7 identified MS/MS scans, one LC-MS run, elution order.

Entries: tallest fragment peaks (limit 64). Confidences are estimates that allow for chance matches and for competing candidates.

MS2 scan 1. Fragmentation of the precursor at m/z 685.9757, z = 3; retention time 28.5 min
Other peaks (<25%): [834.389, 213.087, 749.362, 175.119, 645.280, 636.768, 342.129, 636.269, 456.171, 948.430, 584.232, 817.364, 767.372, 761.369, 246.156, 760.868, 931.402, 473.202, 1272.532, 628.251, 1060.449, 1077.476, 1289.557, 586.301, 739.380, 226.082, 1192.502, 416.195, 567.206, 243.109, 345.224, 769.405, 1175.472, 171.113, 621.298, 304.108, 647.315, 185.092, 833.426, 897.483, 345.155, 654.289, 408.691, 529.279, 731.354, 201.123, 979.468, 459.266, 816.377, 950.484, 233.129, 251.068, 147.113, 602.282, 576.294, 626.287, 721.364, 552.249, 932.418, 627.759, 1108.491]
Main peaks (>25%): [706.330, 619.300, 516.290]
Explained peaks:
mz,ion
171.113,b2
175.119,y1
185.092,internal PD-CO
213.087,internal PD
243.109,internal NQ
246.156,y2
342.129,internal PDE
345.155,y7-NH3^2
345.224,y3
408.691,y8-H2O^2
456.171,internal PDEN
459.266,y4
516.290,y5
529.279,b6-H2O
584.232,internal PDENQ
586.301,b7-H2O
619.300,y6
636.269,y12-H2O^2
636.768,y12-NH3^2
645.280,y12^2
706.330,y7
739.380,a8
749.362,b8-H2O
767.372,b8
816.377,y8-H2O
817.364,y8-NH3
834.389,y8
931.402,y9-NH3
948.430,y9
1060.449,y10-NH3
1077.476,y10
1108.491,b11
1175.472,y11-NH3
1192.502,y11
1272.532,y12-NH3
1289.557,y12
Interpretation: IGFGTAGYPDENQSCGNVAR (high, 90%)
Protein match: Fibrinogen C-terminal domain-containing protein (pdam_00018067, A0A3M6USX8)
Measured neutral mass: 2054.905 Da

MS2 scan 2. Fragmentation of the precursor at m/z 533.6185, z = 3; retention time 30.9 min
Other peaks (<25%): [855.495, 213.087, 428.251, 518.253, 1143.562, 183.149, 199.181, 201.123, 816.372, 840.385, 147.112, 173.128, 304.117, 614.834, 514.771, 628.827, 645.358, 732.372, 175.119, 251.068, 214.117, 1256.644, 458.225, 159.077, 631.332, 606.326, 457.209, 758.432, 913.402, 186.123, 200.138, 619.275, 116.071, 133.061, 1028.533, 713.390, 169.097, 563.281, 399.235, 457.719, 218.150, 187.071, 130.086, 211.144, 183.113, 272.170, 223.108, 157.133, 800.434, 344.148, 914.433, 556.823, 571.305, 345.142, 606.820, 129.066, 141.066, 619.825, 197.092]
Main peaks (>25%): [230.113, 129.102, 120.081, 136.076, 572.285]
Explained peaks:
mz,ion
133.061,y1
213.087,y2-NH3
230.113,y2
399.235,b3
428.251,internal LEKG
514.771,b9^2
563.281,b10-H2O^2
571.305,y5
572.285,b10^2
619.825,b11-H2O^2
628.827,b11^2
713.390,b6
800.434,b7
1028.533,b9
1143.562,b10
1256.644,b11
Interpretation: RLEKGESIDDLIPN (very high, 99%)
Bond coverage: 8 of 13
Measured neutral mass: 1597.834 Da

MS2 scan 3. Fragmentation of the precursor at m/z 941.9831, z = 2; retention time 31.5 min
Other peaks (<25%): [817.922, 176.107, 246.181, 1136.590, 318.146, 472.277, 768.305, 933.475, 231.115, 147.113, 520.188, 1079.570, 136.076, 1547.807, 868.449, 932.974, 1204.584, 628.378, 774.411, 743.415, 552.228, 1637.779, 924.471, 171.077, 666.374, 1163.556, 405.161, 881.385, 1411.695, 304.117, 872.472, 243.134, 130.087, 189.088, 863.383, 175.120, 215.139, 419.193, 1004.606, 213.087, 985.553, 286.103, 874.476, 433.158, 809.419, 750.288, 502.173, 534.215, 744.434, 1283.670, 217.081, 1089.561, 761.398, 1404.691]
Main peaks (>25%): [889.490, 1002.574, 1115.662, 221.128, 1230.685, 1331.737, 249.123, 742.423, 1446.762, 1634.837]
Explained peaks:
mz,ion
130.087,y1-NH3
147.113,y1
171.077,internal TS-H2O
189.088,internal TS
217.081,internal TD
221.128,a2
231.115,b2-H2O
246.181,y2
249.123,b2
318.146,b3-H2O
405.161,internal TSTD
419.193,b4-H2O
433.158,internal TDTD
472.277,y4
534.215,b5-H2O
552.228,b5
628.378,y5
666.374,y11^2
742.423,y6
750.288,b7-H2O
768.305,b7
774.411,y13^2
809.419,y14-NH3^2
817.922,y14^2
863.383,b8-H2O
868.449,y15^2
872.472,y7-NH3
881.385,b8
889.490,y7
932.974,precursor-H2O^2
933.475,precursor-NH3^2
985.553,y8-NH3
1002.574,y8
1115.662,y9
1230.685,y10
1331.737,y11
1411.695,b12
1446.762,y12
1547.807,y13
1634.837,y14
1637.779,b14
Interpretation: FTSTDTDIIFNRPEVK (very high, 99%)
Bond coverage: 14 of 15
Protein match: Tubulin polymerization-promoting protein family member 3 (pdam_00015418, A0A3M6TDR5)
Measured neutral mass: 1881.952 Da

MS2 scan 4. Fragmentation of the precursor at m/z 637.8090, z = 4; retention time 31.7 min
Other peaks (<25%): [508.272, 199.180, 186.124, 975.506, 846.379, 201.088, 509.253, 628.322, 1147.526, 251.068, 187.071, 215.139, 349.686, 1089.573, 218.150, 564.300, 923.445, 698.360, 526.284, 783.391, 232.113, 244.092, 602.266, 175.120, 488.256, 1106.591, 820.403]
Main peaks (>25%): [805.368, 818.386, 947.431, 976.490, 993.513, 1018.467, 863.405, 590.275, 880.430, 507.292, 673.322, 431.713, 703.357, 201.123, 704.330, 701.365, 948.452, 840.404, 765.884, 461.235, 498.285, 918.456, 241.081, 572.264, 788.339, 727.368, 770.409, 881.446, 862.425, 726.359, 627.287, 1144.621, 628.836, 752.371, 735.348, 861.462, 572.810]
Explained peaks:
mz,ion
201.123,y2-NH3
218.150,y2
461.235,y4
498.285,b9-H2O^2
507.292,b9^2
564.300,b10-NH3^2
572.264,y5-H2O
572.810,b10^2
590.275,y5
628.322,b11-NH3^2
701.365,b12^2
703.357,y6
765.884,b13^2
818.386,y7
923.445,b16^2
947.431,y8
1018.467,y9
1144.621,b10
1147.526,y10
Interpretation: RKLEGTINTMQEEAEDLENEAK (high, 90%)
Bond coverage: 10 of 21
Protein match: Myosin motor domain-containing protein (pdam_00004233, A0A3M6UH47)
Measured neutral mass: 2547.207 Da

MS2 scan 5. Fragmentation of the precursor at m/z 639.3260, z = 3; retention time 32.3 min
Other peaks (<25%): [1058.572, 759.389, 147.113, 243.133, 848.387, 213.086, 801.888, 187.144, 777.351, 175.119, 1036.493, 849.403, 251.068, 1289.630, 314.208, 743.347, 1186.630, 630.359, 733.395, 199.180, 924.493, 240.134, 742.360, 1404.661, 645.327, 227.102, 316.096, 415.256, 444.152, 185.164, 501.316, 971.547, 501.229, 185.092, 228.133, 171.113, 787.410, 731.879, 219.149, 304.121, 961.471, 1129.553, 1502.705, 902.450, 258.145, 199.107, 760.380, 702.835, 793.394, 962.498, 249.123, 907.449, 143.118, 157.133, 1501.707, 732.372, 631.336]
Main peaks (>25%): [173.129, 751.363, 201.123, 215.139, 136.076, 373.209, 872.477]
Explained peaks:
mz,ion
147.113,y1
171.113,internal TP-CO
173.129,a2
185.092,internal PD-CO
187.144,internal LT-CO
199.107,internal TP
201.123,b2
213.086,internal PD
215.139,internal LT
227.102,internal PE
243.133,internal LE
258.145,y2-H2O
314.208,b3
316.096,internal PDC
373.209,y3
415.256,b4
444.152,internal PDCGA
645.327,y12^2
702.835,y13^2
742.360,y6-NH3
751.363,y14^2
759.389,y6
801.888,y15^2
872.477,y7
971.547,y8
1058.572,y9
1186.630,y11
1289.630,y12
1404.661,y13
1501.707,y14
1502.705,y14+i
Interpretation: SLLTPDCGASVLEEKPEK (high, 90%)
Protein match: AB hydrolase-1 domain-containing protein (pdam_00011202, A0A3M6TSH4)
Measured neutral mass: 1914.956 Da

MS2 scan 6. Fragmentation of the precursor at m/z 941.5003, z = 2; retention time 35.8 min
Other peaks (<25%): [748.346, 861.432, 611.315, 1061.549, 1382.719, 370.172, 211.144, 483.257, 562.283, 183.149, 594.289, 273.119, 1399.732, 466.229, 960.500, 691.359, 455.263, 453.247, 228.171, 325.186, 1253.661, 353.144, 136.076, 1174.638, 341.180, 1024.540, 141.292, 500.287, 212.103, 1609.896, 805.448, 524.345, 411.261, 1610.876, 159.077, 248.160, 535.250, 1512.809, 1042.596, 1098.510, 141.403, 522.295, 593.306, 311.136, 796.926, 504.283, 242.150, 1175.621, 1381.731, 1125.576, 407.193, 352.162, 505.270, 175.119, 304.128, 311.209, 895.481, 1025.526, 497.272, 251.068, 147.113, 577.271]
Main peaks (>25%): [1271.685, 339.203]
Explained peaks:
mz,ion
147.113,y1
159.077,b2
183.149,internal PL-CO
211.144,internal PL
212.103,internal NP
242.150,internal LQ
248.160,y2
273.119,b3
325.186,internal NPL
339.203,internal PLQ
352.162,b4-H2O
353.144,b4-NH3
370.172,b4
411.261,internal PITV
453.247,internal NPLQ
455.263,a5
466.229,b5-NH3
483.257,b5
524.345,internal PITVI
562.283,y5
593.306,b6-H2O
594.289,b6-NH3
611.315,b6
748.346,y7
796.926,y15-NH3^2
805.448,y15^2
861.432,y8
960.500,y9
1061.549,y10
1174.638,y11
1271.685,y12
1381.731,y13-H2O
1382.719,y13-NH3
1399.732,y13
1609.896,y15
Interpretation: SANPLQPITVIGEGQETK (very high, 99%)
Bond coverage: 13 of 17
Measured neutral mass: 1880.986 Da

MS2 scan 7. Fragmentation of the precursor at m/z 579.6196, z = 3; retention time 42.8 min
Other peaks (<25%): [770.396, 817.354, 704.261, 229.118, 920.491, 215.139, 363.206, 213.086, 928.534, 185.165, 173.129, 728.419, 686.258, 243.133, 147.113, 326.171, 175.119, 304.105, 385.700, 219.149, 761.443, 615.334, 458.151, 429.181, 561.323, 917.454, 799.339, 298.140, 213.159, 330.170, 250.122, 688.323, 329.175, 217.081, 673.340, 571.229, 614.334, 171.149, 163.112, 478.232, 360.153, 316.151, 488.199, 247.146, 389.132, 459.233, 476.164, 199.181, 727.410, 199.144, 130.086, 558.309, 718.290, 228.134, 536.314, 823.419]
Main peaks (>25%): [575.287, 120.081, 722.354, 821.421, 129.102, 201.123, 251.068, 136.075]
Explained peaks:
mz,ion
120.081,imm F
129.102,y1-H2O
130.086,y1-NH3
147.113,y1
171.149,internal VV-CO
185.165,internal LV-CO
199.144,internal VV
201.123,a2
213.086,internal PD
213.159,internal LV
215.139,internal EL-CO
217.081,internal ES
219.149,internal VF-CO
229.118,b2
243.133,internal EL
247.146,internal VF
250.122,y2
298.140,b3-H2O
316.151,b3
326.171,internal PDL
360.153,internal FPD
363.206,y3
389.132,internal ESGD
429.181,internal PDLC
478.232,y4
488.199,b5
575.287,y5
686.258,b7-H2O
722.354,y6
799.339,b8-H2O
817.354,b8
821.421,y7
920.491,y8
Interpretation: VESGDSELVVFPDLCK (high, 90%)
Protein match: CUB and zona pellucida-like domain-containing protein 1 (PMEA_00024742, A0AAU9XKK1)
Measured neutral mass: 1735.837 Da

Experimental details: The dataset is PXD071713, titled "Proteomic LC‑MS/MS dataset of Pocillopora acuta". The sample derives from Pocillopora acuta. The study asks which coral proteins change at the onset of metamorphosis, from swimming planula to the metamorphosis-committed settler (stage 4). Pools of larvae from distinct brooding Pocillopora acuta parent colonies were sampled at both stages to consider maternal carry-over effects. Pools of 10 larvae extracted with TFA and neutralised with Tris, reduced (TCEP), alkylated (chloroacetamide), trypsin-digested and C18-desalted. NanoLC on CSH C18 with a 45 min gradient, Q Exactive HF, positive ESI, Top20 DDA. Experimental condition: material: whole larvae (pool of 10); time: planula larva. Proteolysis was carried out with trypsin. Measured on Q Exactive HF (HCD).